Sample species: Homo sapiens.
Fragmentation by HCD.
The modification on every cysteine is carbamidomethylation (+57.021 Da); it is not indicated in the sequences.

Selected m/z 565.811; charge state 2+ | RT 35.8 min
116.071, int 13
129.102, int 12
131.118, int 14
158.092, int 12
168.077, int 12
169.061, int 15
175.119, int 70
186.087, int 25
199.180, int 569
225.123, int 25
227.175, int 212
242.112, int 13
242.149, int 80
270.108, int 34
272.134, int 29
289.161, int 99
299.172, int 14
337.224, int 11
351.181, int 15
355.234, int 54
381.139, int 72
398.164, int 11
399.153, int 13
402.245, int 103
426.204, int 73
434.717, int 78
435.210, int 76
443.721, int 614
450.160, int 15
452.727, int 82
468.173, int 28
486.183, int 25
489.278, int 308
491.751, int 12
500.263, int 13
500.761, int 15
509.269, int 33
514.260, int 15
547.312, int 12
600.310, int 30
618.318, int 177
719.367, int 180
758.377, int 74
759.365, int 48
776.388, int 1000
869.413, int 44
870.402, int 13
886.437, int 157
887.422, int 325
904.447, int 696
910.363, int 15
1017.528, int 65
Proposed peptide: LLQGTESLNR
Posterior probability: 99%
PTMs: none
Molecular formula: C47H83N15O17
Theoretical neutral mass: 1129.6091 Da
Share of listed intensity explained: 89%
Backbone bonds with an ion: 9 of 9
Precursor neutral mass: 1129.607 Da
Labelled peaks: 158.092 -> y1-NH3; 175.119 -> y1; 186.087 -> QG internal; 199.180 -> a2; 227.175 -> b2; 242.149 -> LQ internal; 272.134 -> y2-NH3; 289.161 -> y2; 299.172 -> LQG internal; 337.224 -> b3-H2O; 351.181 -> y6-H2O 2+; 355.234 -> b3; 402.245 -> y3; 443.721 -> y8-H2O 2+; 452.727 -> y8 2+; 489.278 -> y4; 500.263 -> y9-H2O 2+; 500.761 -> y9-NH3 2+; 509.269 -> y9 2+; 600.310 -> y5-H2O; 618.318 -> y5; 719.367 -> y6; 758.377 -> y7-H2O; 759.365 -> y7-NH3; 776.388 -> y7; 886.437 -> y8-H2O; 887.422 -> y8-NH3; 904.447 -> y8; 1017.528 -> y9